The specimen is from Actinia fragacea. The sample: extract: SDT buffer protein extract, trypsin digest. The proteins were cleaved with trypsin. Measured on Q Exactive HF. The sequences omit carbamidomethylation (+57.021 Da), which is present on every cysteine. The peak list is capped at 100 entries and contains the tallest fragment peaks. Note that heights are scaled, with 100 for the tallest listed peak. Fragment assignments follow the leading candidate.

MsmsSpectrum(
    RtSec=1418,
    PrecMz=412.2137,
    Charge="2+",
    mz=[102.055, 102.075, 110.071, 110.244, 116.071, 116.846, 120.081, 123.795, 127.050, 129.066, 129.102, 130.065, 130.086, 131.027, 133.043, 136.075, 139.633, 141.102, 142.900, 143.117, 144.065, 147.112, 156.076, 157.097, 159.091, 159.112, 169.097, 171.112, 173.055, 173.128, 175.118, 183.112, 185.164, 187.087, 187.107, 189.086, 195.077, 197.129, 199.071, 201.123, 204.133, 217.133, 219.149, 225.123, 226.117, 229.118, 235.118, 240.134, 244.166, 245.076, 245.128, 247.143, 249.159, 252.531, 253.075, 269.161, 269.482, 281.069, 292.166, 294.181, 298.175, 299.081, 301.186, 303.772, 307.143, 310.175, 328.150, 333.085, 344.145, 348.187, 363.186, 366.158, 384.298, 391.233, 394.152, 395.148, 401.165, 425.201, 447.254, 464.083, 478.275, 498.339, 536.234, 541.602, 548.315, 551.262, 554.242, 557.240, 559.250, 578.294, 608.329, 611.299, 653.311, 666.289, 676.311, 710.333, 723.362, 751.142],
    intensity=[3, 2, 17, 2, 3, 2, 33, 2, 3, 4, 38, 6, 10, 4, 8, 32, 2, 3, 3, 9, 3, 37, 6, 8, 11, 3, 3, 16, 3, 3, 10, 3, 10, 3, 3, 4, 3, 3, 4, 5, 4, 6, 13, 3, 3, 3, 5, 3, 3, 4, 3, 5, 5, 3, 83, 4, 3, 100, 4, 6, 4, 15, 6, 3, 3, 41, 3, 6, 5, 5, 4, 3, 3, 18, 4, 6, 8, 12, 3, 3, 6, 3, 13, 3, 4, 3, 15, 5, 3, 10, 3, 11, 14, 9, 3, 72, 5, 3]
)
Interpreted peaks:
102.055	imm. E
129.102	y1-H2O
130.086	y1-NH3
136.075	imm. Y
143.117	a2
147.112	y1
171.112	b2
292.166	y2-H2O
310.175	y2
344.145	internal-VED
401.165	internal-GVED
425.201	y3
536.234	y4-H2O
554.242	y4
653.311	y5
710.333	y6
Candidate sequences:
  LGVEDYK (0.99)
Formula: C37H58N8O13
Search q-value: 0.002
Termini: one end was not made by the enzyme
Order taken from the database: none